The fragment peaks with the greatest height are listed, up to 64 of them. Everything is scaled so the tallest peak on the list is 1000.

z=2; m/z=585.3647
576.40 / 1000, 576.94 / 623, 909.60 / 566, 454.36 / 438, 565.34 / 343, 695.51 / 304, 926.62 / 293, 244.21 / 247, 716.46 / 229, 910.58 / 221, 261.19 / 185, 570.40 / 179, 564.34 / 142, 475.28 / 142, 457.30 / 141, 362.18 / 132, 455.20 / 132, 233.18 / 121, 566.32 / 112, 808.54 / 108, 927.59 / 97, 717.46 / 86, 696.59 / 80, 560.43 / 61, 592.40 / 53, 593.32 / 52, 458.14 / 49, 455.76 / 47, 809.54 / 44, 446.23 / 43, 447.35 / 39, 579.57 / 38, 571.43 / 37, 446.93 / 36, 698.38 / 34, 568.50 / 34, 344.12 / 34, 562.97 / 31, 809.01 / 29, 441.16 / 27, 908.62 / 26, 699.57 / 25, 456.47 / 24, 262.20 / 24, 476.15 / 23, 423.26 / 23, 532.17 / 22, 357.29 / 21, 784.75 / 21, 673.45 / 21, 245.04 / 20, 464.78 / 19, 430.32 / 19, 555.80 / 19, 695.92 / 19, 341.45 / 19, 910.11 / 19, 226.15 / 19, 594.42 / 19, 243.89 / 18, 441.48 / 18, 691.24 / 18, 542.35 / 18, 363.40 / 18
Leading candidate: LFTLLQPLPK
Confidence: 0.99
Formula: C58H96N12O13
Monoisotopic mass: 1168.7220 Da
Mass error: -6.1 ppm
Bond coverage: 6 of 9
Protein: adenosine deaminase (AB1Y20_019026, A0AB34JTG5)
Residues: 79-88
Protein's organism: Prymnesium parvum
Measured neutral mass: 1168.715 Da
Order not fixed by the main ion series: L1-F2, L5-Q6, P9-K10
Ions assigned:
precursor-H2O++ 576.40
y8 909.60
y4 454.36
y5-NH3 565.34
y6 695.51
b8 926.62
y2 244.21
b6 716.46
b2 261.19
b5-H2O 570.40
y5-H2O 564.34
b4 475.28
b4-H2O 457.30
b3 362.18
y4 13C 455.20
a2 233.18
y5-NH3 13C 566.32
y7 808.54
b8 13C 927.59
b6 13C 717.46
a5 560.43
b4-H2O 13C 458.14
b5-H2O 13C 571.43
b6-H2O 698.38
b3-H2O 344.12
b8-H2O 908.62
b4 13C 476.15
y3 357.29

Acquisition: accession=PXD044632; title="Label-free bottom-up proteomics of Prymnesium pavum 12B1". The sample originates from Prymnesium parvum. Digestion enzyme: trypsin. Fragmentation: CID; instrument: Orbitrap Fusion. MS2 resolution: low (0.5 m/z tolerance).